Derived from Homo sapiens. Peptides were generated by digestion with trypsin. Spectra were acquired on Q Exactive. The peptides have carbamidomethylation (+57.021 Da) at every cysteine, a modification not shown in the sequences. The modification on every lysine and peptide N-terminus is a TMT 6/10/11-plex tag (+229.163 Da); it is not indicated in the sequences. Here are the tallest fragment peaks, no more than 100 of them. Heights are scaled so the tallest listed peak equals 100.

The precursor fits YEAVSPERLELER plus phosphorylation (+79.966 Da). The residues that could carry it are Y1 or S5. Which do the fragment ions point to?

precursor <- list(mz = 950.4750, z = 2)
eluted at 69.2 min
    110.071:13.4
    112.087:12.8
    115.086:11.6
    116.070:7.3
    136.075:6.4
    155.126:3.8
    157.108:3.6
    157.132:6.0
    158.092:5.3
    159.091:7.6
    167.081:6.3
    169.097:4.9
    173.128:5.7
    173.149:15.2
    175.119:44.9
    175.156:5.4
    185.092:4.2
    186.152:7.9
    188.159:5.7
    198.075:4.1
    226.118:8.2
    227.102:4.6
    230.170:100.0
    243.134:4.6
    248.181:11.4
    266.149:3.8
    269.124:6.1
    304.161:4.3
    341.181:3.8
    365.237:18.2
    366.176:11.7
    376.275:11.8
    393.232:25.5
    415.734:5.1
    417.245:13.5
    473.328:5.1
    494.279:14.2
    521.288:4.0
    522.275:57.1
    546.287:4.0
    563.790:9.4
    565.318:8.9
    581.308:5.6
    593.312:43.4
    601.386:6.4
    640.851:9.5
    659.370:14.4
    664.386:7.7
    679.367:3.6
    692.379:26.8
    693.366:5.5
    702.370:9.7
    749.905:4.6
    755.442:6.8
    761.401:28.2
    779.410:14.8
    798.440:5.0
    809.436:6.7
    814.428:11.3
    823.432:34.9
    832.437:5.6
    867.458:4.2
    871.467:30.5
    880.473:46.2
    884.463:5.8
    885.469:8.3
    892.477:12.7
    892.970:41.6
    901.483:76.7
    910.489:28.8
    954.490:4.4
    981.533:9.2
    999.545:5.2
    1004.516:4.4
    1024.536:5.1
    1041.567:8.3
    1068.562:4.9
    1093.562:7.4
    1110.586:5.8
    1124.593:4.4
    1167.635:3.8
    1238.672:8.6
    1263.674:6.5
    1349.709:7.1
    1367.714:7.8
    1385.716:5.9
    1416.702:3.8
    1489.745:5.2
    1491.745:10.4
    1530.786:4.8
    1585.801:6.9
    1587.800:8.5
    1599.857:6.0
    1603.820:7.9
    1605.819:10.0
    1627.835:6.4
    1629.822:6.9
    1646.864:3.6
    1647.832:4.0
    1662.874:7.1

The ion evidence from b2 at 522.275, b3 at 593.312 and b4 at 692.379 matches a modified S5 and not a modification on Y1. The answer is S5, corresponding to YEAVS[Phospho]PERLELER.

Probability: 0.99
Peak labels: 112.087 [Imm-R-NH3]; 136.075 [Imm-Y]; 157.108 [y1-H2O]; 158.092 [y1-NH3]; 175.119 [y1]; 230.170 [intact tag]; 304.161 [y2]; 365.237 [a1]; 393.232 [b1]; 417.245 [y3]; 494.279 [a2]; 521.288 [y8 2+]; 522.275 [b2]; 546.287 [y4]; 565.318 [a3]; 593.312 [b3]; 640.851 [y11-H3PO4 2+]; 659.370 [y5]; 664.386 [a4]; 692.379 [b4]; 693.366 [b10-H3PO4 2+]; 749.905 [b11-H3PO4 2+]; 761.401 [b5-H3PO4]; 798.440 [y6-NH3]; 814.428 [b12-H3PO4 2+]; 901.483 [parent-H3PO4 2+]; 1024.536 [y8-NH3]; 1041.567 [y8]; 1110.586 [y9-H3PO4]; 1385.716 [b10-H3PO4]; 1627.835 [b12-H3PO4]